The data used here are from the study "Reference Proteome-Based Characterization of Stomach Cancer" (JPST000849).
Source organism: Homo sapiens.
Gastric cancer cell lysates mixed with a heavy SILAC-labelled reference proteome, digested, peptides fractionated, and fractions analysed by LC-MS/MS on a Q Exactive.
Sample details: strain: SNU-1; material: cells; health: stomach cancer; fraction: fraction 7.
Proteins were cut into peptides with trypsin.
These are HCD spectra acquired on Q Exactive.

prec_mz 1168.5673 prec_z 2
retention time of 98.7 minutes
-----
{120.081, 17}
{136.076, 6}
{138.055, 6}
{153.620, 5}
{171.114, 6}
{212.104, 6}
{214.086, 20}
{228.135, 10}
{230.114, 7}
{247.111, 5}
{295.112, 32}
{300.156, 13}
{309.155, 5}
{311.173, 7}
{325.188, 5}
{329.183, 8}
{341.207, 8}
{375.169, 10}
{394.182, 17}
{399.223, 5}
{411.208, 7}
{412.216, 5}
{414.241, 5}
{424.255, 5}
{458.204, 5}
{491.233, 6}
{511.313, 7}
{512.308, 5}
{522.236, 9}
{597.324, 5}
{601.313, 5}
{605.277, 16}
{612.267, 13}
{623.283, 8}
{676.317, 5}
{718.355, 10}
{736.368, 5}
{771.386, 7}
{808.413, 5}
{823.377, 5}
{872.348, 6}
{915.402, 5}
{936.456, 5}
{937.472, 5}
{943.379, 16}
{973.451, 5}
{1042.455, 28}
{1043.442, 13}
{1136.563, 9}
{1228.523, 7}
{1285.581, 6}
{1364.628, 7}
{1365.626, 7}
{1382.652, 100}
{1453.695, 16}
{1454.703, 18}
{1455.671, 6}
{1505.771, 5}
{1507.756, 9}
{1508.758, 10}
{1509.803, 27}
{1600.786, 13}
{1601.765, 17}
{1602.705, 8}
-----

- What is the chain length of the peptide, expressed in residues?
  Its length is 20 residues.

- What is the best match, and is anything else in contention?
  1. FM(ox)VQTIFAPPNTSDMEAVWK(+8)	almost certain, 99%

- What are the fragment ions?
  120.081 = imm(F) | 171.114 = int(AV) | 212.104 = int(PN) | 228.135 = int(VQ) | 230.114 = int(QT) | 247.111 = int(M(ox)V) | 295.112 = b2 | 300.156 = int(EAV) | 309.155 = int(PPN) | 311.173 = int(VQT-H2O) | 329.183 = int(VQT) | 341.207 = y2 | 375.169 = int(M(ox)VQ) | 394.182 = b3 | 511.313 = y4 | 522.236 = b4 | 605.277 = b5-H2O | 612.267 = int(PPNTSD) | 623.283 = b5 | 718.355 = b6-H2O | 736.368 = b6 | 771.386 = y6 | 936.456 = b8-H2O | 973.451 = y8 | 1136.563 = prec-CH4SO²⁺ | 1285.581 = y11 | 1364.628 = y12-H2O | 1365.626 = y12-NH3 | 1382.652 = y12 | 1453.695 = y13 | 1454.703 = y13 iso1 | 1600.786 = y14

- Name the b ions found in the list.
  b2, b3, b4, b5 and b6.

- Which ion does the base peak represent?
  m/z 1382.652 is labelled y12, which refers to the last 12 residues (PPNTSDMEAVWK), charge 1+.

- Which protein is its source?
  Vesicle-associated membrane protein-associated protein A (VAPA, Q9P0L0), residues 95 to 114.